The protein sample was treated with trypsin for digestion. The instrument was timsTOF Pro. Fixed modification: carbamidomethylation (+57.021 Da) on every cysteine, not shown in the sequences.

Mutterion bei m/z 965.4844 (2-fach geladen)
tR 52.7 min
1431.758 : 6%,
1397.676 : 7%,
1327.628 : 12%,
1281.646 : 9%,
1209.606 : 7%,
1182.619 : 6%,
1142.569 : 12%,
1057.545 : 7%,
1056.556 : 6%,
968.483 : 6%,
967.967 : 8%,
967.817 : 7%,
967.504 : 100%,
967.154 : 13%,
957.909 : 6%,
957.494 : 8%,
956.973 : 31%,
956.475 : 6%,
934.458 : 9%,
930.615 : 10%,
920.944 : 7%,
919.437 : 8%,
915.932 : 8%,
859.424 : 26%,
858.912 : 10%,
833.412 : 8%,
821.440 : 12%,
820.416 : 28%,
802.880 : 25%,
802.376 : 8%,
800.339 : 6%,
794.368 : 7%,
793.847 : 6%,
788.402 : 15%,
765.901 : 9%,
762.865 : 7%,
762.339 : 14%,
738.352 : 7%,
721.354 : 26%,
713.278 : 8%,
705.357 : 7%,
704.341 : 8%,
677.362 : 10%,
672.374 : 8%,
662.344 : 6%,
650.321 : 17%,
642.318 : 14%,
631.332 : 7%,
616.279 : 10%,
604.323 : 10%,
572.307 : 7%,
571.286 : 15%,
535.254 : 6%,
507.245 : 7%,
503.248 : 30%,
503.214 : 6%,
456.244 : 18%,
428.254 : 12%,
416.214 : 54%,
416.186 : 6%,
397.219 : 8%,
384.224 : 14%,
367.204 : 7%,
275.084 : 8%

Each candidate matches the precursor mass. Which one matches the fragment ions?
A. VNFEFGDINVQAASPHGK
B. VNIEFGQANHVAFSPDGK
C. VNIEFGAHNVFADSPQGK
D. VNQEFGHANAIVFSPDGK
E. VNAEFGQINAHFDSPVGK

Option: B; peptide: VNIEFGQANHVAFSPDGK. How many b and y ions match? 2 for A, 15 for B, 6 for C, 5 for D and 4 for E.

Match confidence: near certain
Annotated peaks:
mz,ion
416.214,y4
456.244,b4
503.248,y5
642.318,b6-H2O
650.321,y6
705.357,b13-H2O^2
721.354,y7
788.402,b7
802.376,y15^2
820.416,y8
858.912,y16^2
859.424,b8
915.932,y17^2
956.475,parent-H2O^2
956.973,parent-NH3^2
957.494,y9
1142.569,y11
1209.606,b11
1327.628,y13